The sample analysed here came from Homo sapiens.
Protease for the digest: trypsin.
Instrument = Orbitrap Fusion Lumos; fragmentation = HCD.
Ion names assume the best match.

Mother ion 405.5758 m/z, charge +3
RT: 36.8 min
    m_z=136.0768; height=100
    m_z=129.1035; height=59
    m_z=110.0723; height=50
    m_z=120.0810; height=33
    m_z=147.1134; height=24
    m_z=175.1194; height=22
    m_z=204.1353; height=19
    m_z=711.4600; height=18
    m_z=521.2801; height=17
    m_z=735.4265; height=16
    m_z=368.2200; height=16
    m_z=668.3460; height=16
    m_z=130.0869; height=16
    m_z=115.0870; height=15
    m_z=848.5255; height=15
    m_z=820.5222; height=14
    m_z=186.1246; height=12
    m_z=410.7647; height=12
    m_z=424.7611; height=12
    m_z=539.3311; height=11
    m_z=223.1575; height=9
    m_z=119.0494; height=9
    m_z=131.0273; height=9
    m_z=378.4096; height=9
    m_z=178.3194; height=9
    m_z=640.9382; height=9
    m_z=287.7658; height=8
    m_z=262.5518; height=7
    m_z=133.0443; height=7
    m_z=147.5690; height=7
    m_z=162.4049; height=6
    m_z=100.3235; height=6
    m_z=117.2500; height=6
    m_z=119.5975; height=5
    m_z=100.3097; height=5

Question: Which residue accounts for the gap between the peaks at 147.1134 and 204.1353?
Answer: Observed 57.0219, residue mass 57.0215, matched to glycine (G).

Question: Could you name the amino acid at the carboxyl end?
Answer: Lysine [K].

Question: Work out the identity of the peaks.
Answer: 110.0723: imm(H); 129.1035: y1-H2O+; 130.0869: y1-NH3+; 136.0768: imm(Y); 147.1134: y1+; 186.1246: y2-H2O+; 204.1353: y2+; 223.1575: a2+; 368.2200: b7++; 424.7611: b8++; 539.3311: y10++; 735.4265: b7+; 820.5222: a8+; 848.5255: b8+

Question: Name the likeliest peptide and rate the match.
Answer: HLGRTLGLYGK 98%

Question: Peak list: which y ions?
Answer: y1, y2 and y10.

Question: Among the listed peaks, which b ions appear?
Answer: b7 and b8.